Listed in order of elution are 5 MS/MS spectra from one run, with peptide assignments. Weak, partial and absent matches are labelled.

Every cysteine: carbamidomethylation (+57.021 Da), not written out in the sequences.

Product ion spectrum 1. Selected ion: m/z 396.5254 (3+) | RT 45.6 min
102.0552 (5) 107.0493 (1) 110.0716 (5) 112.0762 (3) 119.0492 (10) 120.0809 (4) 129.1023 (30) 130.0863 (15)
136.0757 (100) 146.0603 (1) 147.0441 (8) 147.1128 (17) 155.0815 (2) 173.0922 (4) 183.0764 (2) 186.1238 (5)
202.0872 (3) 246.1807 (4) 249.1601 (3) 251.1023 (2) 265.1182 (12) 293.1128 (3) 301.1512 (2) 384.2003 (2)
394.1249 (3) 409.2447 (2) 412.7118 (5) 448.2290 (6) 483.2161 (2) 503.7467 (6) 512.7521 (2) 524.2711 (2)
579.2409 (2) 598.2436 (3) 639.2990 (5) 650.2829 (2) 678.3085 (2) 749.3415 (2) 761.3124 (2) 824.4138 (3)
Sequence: YEAGKDDYVK
Assignment confidence: 99%
Lower-ranked matches: none close
PTMs: none; Formula: C53H78N12O19; Calculated monoisotopic mass: 1186.5506 Da; Share of listed intensity explained: 79%
Peak labels: Y immonium at 136.0757, y1-H2O at 129.1023, y1 at 147.1128, y1-NH3 at 130.0863, a2 at 265.1182, y8++ at 448.2290, y9-H2O++ at 503.7467, E immonium at 102.0552, int(GK) at 186.1238, y5 at 639.2990, y7++ at 412.7118, y2 at 246.1807, int(DDY) at 394.1249, b2 at 293.1128, y7 at 824.4138, y3 at 409.2447, y9++ at 512.7521, b7-H2O at 761.3124, int(GKD) at 301.1512, y6++ at 384.2003, y4 at 524.2711

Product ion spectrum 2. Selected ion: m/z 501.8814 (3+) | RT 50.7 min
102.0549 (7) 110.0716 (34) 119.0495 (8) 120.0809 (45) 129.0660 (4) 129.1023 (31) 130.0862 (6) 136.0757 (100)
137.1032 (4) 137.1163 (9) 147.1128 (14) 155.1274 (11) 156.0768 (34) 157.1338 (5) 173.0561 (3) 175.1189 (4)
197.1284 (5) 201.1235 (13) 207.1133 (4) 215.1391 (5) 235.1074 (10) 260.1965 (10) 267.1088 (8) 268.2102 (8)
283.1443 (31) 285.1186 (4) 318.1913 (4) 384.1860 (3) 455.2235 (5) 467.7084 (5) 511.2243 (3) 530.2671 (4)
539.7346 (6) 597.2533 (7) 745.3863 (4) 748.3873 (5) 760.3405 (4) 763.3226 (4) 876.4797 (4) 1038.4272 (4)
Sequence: YFDGSGGNNHAVEH
Assignment confidence: 99%
Lower-ranked matches: none close
PTMs: none; Formula: C64H86N20O23; Calculated monoisotopic mass: 1502.6175 Da; Share of listed intensity explained: 62%
Peak labels: Y immonium at 136.0757, F immonium at 120.0809, y1 at 156.0768, H immonium at 110.0716, a2 at 283.1443, y2-H2O at 267.1088, E immonium at 102.0549, y12++ at 597.2533, y11++ at 539.7346, y9++ at 467.7084, y4 at 455.2235, y2 at 285.1186, y3 at 384.1860, int(DG) at 173.0561, y10++ at 511.2243

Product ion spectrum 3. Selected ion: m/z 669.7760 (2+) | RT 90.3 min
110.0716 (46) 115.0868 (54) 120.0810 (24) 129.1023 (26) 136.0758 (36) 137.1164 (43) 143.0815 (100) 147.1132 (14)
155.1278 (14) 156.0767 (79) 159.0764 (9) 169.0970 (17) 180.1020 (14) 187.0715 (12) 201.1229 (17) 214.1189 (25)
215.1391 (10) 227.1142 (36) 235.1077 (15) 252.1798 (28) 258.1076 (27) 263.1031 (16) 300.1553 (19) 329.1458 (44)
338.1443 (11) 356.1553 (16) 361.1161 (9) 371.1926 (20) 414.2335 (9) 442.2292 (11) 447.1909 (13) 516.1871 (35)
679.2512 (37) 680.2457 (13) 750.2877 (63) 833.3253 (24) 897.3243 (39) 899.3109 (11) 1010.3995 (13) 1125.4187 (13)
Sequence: AAADLM[+15.9949]AYCEAH
Assignment confidence: 99%
Lower-ranked matches: none close
PTMs: oxidation on M6; Formula: C55H83N15O20S2; Calculated monoisotopic mass: 1337.5380 Da; Share of listed intensity explained: 76%
Peak labels: b2 at 143.0815, y1 at 156.0767, y6 at 750.2877, a2 at 115.0868, H immonium at 110.0716, b4 at 329.1458, y7 at 897.3243, y5 at 679.2512, y2 at 227.1142, Y immonium at 136.0758, y4 at 516.1871, int(AAD) at 258.1076, b3 at 214.1189, y7-CH4SO at 833.3253, int(AADL) at 371.1926, int(ADL) at 300.1553, y3 at 356.1553, int(AY) at 235.1077, y8 at 1010.3995, int(ADLM[+15.9949]) at 447.1909, int(AD) at 187.0715, b5 at 442.2292, y3-H2O at 338.1443, int(CEA) at 361.1161, a5 at 414.2335, int(AD-CO) at 159.0764

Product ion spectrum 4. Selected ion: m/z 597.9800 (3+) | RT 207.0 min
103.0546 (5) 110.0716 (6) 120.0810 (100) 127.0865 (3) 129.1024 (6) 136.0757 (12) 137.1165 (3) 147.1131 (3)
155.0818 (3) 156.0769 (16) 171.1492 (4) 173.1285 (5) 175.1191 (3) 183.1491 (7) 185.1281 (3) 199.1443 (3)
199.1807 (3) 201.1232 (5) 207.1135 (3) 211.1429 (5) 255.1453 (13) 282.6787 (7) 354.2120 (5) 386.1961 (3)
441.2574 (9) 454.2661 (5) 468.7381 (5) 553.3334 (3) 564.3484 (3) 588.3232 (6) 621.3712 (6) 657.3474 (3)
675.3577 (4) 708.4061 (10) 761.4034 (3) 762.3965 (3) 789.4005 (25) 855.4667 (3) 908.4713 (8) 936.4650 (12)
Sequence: RVNAFSNFFSGPIVVH selected as M+1
Assignment confidence: 90%
Lower-ranked matches: none close
PTMs: none; Formula: C84H123N23O21; Calculated monoisotopic mass: 1789.9264 Da; Share of listed intensity explained: 82%
Peak labels: b2-NH3++ at 120.0810, b7 at 789.4005, y1 at 156.0769, y2 at 255.1453, b8 at 936.4650, y7 at 708.4061, b4 at 441.2574, a8 at 908.4713, int(PI-CO) at 183.1491, y5++ at 282.6787, b5 at 588.3232, H immonium at 110.0716, y6 at 621.3712, int(PI) at 211.1429, b8++ at 468.7381, y3 at 354.2120, int(VV-CO) at 171.1492, b6 at 675.3577, y8 at 855.4667, b7-H2O++ at 386.1961, int(VV) at 199.1443, y5 at 564.3484, a7 at 761.4034, b6-H2O at 657.3474, int(GP-CO) at 127.0865, int(GP) at 155.0818

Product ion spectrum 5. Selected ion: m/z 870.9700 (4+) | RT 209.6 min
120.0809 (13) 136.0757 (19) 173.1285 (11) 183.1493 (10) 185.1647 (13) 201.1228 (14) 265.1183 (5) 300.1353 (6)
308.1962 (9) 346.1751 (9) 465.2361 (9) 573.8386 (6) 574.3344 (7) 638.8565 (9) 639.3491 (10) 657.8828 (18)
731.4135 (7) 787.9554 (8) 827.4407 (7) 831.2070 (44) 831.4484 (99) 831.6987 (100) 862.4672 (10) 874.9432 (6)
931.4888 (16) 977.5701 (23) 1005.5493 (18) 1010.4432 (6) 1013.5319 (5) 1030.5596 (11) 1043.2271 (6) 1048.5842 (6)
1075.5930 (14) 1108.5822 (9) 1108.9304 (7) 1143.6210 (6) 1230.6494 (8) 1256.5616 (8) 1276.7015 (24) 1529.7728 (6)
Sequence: SAPPIPSRPGPQSVFANSDLFPAPPQIPSRPVR selected as M+1
Assignment confidence: 50%
Lower-ranked matches: other, 50%
Peak labels: y12++ at 657.8828, y28+++ at 1005.5493, y30+++ at 1075.5930, F immonium at 120.0809, y14++ at 787.9554, y13++ at 731.4135, y10++ at 573.8386, y29+++ at 1043.2271

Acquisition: The sample comes from Homo sapiens. Recorded for this sample: material: formalin-fixed paraffin-embedded tumor tissue; clinical group: diffuse large B-cell lymphoma; mixed: patient tumor and super-SILAC cell line standard; extract: tryptic peptides, strong anion exchange fractionation. Fragmentation | HCD.